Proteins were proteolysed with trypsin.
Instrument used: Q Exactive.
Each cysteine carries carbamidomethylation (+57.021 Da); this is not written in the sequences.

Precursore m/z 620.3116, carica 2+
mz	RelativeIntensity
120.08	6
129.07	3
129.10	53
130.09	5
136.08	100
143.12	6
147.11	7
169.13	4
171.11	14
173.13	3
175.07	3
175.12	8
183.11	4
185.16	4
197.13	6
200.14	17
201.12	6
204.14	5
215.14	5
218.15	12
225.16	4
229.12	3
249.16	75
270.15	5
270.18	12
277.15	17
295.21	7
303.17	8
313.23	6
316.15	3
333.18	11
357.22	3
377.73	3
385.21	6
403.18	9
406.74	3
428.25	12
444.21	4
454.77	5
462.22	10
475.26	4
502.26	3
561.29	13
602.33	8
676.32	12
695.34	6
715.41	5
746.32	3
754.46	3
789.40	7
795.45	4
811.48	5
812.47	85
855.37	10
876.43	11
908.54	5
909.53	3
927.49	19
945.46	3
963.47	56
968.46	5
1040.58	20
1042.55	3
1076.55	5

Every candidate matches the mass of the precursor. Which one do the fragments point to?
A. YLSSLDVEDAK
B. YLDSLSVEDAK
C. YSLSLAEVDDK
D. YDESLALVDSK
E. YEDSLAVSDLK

A, sequence YLSSLDVEDAK. A count of matched b and y ions gives 11 for A, 8 for B, 5 for C, 2 for D and 2 for E.

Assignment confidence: firm, 99%
Peak identities:
136.08: imm Y
249.16: a2
963.47: y9
129.10: y1-H2O
200.14: y2-H2O
277.15: b2
561.29: y5
676.32: y6
218.15: y2
333.18: y3
876.43: y8
462.22: y4
403.18: internal SSLD
789.40: y7
147.11: y1
201.12: y2-NH3
1076.55: y10
130.09: y1-NH3
444.21: y4-H2O
316.15: y3-NH3
945.46: y9-H2O
175.07: internal SS
229.12: internal LD